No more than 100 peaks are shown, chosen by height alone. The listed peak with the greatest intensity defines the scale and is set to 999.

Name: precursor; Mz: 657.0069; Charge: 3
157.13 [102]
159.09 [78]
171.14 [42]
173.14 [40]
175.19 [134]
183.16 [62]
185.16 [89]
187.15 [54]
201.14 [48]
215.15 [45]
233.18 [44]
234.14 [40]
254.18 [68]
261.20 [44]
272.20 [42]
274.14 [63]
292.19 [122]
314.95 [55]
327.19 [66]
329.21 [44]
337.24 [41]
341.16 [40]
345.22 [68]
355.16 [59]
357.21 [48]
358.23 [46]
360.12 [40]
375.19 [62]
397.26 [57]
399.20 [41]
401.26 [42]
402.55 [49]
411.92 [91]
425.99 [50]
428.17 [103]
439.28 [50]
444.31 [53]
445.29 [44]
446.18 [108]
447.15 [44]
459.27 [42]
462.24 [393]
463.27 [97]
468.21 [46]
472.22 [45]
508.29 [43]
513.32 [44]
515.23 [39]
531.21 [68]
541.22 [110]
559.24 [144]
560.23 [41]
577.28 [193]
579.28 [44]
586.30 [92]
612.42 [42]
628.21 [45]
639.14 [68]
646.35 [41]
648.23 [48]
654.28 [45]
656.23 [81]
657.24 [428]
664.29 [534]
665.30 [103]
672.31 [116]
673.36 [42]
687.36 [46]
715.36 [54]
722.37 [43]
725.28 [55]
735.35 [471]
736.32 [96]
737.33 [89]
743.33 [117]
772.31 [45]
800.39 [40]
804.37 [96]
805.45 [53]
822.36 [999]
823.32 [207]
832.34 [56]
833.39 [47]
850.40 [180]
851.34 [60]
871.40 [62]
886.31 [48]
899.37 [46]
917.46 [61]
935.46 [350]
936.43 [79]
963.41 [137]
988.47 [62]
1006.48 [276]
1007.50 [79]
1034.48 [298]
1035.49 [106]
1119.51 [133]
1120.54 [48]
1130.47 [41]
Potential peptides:
1. YKPSC(+57.02)TILALSASDSTVR [0.99]
Mods: carbamidomethylation on C5
Calculated monoisotopic mass: 1967.9986 Da
Precursor neutral mass: 1967.999 Da
Residues whose order the peaks leave open: Y1-K2, P3-I7, T16-V17
Ions assigned:
  175.19 y1
  375.19 y3
  462.24 y4
  577.28 y5
  664.29 y6
  735.35 y7
  822.36 y8
  411.92 y8 2+
  935.46 y9
  468.21 y9 2+
  1006.48 y10
  1119.51 y11
  292.19 b2
  850.40 b7
  963.41 b8
  1034.48 b9
  157.13 y1-H2O
  357.21 y3-H2O
  559.24 y5-H2O
  804.37 y8-H2O
  832.34 b7-H2O
  463.27 y4 isotope
  665.30 y6 isotope
  736.32 y7 isotope
  805.45 y8-H2O isotope
  823.32 y8 isotope
  851.34 b7 isotope
  936.43 y9 isotope
  1007.50 y10 isotope
  1035.49 b9 isotope
  1120.54 y11 isotope

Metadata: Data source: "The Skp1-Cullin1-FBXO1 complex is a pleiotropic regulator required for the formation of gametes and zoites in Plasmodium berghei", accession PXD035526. The analysed material came from Plasmodium berghei anka. The study examines the role of the SKP1/Cullin1/FBXO1 E3 ubiquitin ligase complex across Plasmodium berghei development. These runs are anti-HA co-immunoprecipitations of HA-tagged complex components (for example RBX1, SKP1, FBXO1, FBXL2, CDPK1) from purified gametocytes or ookinetes, compared with untagged wild-type controls, to identify interacting proteins. Conditions of this sample: strain: ANKA; extract: anti-HA co-immunoprecipitation. Fragments were measured at unit resolution, so match them within 0.5 m/z.